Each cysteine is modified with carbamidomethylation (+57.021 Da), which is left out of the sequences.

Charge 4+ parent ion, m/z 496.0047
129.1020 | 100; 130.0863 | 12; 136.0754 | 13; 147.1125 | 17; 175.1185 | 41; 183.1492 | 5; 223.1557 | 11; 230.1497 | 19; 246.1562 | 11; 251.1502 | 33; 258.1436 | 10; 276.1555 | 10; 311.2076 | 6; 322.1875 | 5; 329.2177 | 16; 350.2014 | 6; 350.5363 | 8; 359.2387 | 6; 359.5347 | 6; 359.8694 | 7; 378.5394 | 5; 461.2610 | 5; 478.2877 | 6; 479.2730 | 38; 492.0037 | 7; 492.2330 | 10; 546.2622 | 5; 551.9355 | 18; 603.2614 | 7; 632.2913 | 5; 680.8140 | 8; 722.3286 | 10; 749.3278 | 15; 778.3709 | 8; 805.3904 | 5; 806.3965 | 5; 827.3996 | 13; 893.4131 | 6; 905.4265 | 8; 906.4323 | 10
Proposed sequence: TKVPLT[Dehydrated]PGYHGVEQSEEK
Confidence: 0.80
Peak labels: 129.1020 (y1-18), 130.0863 (y1-17), 136.0754 (Y immonium), 147.1125 (y1), 230.1497 (b2), 258.1436 (y2-18), 276.1555 (y2), 311.2076 (b3-18), 329.2177 (b3), 359.5347 (b10^3+), 359.8694 (b10^3+ M+1), 378.5394 (b11^3+), 461.2610 (b9-18^2+), 492.2330 (y4), 603.2614 (y5-17), 749.3278 (y6), 778.3709 (y14^2+), 905.4265 (y8), 906.4323 (y8 M+1)

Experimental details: Species listed for the study: Legionella pneumophila subsp. pneumophila and Legionella pneumophila subsp. pneumophila str. Philadelphia 1. StrepXT affinity purification, SDS-PAGE, gel band excision, digestion, LC-MS/MS on Orbitrap Exploris 240. The protein sample was treated with trypsin for digestion. Acquisition was done on Orbitrap Exploris 240.